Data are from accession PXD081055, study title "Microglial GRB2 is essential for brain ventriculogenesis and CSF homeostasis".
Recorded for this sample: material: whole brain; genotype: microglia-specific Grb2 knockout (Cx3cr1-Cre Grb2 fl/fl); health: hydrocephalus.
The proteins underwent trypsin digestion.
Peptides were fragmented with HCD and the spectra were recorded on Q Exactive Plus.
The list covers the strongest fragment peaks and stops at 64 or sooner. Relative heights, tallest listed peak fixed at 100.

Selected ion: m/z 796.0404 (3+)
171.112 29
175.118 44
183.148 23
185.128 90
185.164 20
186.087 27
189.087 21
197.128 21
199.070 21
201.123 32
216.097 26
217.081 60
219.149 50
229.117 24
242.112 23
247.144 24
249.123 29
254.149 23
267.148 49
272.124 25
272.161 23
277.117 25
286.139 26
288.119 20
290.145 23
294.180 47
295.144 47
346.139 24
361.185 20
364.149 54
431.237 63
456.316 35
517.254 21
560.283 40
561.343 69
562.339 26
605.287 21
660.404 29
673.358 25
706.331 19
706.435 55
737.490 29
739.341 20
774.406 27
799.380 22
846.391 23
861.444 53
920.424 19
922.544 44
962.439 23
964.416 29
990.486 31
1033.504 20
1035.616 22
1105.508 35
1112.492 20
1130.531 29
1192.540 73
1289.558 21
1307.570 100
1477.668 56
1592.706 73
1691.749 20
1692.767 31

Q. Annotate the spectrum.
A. b2 at 185.13, b3-H2O at 254.15, int(VDG) at 272.12, b3 at 272.16, int(DGL) at 286.14, int(ASE) at 288.12, y2 at 294.18, int(SEF-H2O) at 346.14, int(SEF) at 364.15, y3 at 431.24, y4 at 560.28, y5 at 673.36, y13²⁺ at 739.34, y6 at 774.41, y15²⁺ at 846.39, y7 at 861.44, y8 at 990.49, y9 at 1105.51, y10 at 1192.54, y11-H2O at 1289.56, y11 at 1307.57, y13 at 1477.67, y14 at 1592.71, y15 at 1691.75, y15 M+1 at 1692.77

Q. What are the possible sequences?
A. {"LASEFFVDGLDSDESTLEHFK": "99%"}

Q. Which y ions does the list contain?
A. y2, y3, y4, y5, y6, y7, y8, y9, y10, y11, y13, y14 and y15.

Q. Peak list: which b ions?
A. b2 and b3.

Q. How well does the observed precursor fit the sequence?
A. By calculation the m/z is 796.0410, which means an error of -0.8 ppm.